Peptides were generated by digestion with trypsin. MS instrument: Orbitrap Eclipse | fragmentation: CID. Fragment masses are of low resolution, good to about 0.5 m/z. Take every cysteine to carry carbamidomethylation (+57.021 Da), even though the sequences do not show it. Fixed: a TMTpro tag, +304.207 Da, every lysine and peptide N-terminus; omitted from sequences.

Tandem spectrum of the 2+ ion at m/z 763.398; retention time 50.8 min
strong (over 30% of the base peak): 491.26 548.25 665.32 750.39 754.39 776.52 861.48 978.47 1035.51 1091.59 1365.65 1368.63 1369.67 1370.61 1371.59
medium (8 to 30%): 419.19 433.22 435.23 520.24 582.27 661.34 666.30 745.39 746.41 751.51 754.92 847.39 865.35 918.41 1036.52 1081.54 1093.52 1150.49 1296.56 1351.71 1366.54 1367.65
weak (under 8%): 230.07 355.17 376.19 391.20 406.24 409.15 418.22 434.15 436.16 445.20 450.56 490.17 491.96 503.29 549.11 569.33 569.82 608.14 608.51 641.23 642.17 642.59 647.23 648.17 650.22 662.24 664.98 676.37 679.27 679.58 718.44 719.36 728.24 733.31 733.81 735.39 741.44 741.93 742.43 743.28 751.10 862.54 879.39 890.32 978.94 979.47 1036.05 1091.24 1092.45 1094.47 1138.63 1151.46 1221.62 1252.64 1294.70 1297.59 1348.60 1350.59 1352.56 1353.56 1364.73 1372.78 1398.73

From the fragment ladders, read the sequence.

For the precursor at m/z 763.398 in charge state 2+, the neutral mass is 1524.781 Da.

Reading from the C-terminal end, the y series starts at water plus a proton (19.018):
y ion 445.20: +426.18 = a gap, not read here
y ion 679.27: +234.07 = a gap, perhaps A + Y, or F + S, or H + P, or M(+15.99) + S
y ion 750.39: +71.12 = A
y ion 865.35: +114.96 = D
y ion 978.47: +113.12 = L/I
y ion 1093.52: +115.05 = D
Whole peptide (MH+) minus the last y ion: 432.27 = Q with the terminal +304.21

b ladder as read from the N-terminus, with a proton (1.007) as the base:
b1 433.22: +432.21 = Q with the terminal +304.21
b2 548.25: +115.03 = D
b3 661.34: +113.09 = L/I
b4 776.52: +115.18 = D
b5 847.39: +70.87 = A
b6 918.41: +71.02 = A
b7 1081.54: +163.13 = Y
b8 1138.63: +57.09 = G
b9 1252.64: +114.01 = N
b10 1351.71: +99.07 = V
Remainder from the last b ion to MH+ minus water: 156.07 = R

For the matched peptide, QDIDAAYGNVR, the calculated mass is 1524.786 Da. These steps cannot tell L from I.

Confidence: 99%
Interpreted peaks: b1 (433.22), b1 M+1 (434.15), y4 (445.20), a2 (520.24), b2 (548.25), b2 M+1 (549.11), b3 (661.34), y6 (679.27), y7-NH3 (733.31), y7 (750.39), precursor-H2O++ (754.39), b4 (776.52), b5 (847.39), y8 (865.35), b6 (918.41), y9 (978.47), b7 (1081.54), y10 (1093.52), y10 M+1 (1094.47), b8 (1138.63), b9 (1252.64), b10 (1351.71), b10 M+1 (1352.56)